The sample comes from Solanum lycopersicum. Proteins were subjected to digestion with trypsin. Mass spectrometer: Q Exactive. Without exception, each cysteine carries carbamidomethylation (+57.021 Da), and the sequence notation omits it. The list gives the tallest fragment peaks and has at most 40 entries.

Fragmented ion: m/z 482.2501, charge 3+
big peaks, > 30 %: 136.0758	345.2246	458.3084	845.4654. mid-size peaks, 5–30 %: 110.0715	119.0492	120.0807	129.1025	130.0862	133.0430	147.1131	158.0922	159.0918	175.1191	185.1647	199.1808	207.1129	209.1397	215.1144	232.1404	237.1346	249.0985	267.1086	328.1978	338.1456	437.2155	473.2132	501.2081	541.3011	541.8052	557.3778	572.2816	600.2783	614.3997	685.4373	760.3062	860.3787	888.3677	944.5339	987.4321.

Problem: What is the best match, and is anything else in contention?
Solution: YAEHVCAGVILGR (high)

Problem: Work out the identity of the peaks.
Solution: 175.12 = y1 | 232.14 = y2 | 345.22 = y3 | 458.31 = y4 | 557.38 = y5 | 614.40 = y6 | 685.44 = y7 | 845.47 = y8 | 944.53 = y9 | 541.30 = y10++ | 501.21 = b4 | 600.28 = b5 | 760.31 = b6 | 888.37 = b8 | 987.43 = b9 | 158.09 = y1-NH3 | 215.11 = y2-NH3 | 328.20 = y3-NH3 | 207.11 = a2 | 473.21 = a4 | 572.28 = a5 | 209.14 = internal HV-CO | 237.13 = internal HV | 249.10 = internal EH-H2O | 267.11 = internal EH | 338.15 = internal AEH | 437.22 = internal AEHV | 110.07 = immonium H | 133.04 = immonium C(cam) | 136.08 = immonium Y | 541.81 = y10++ isotope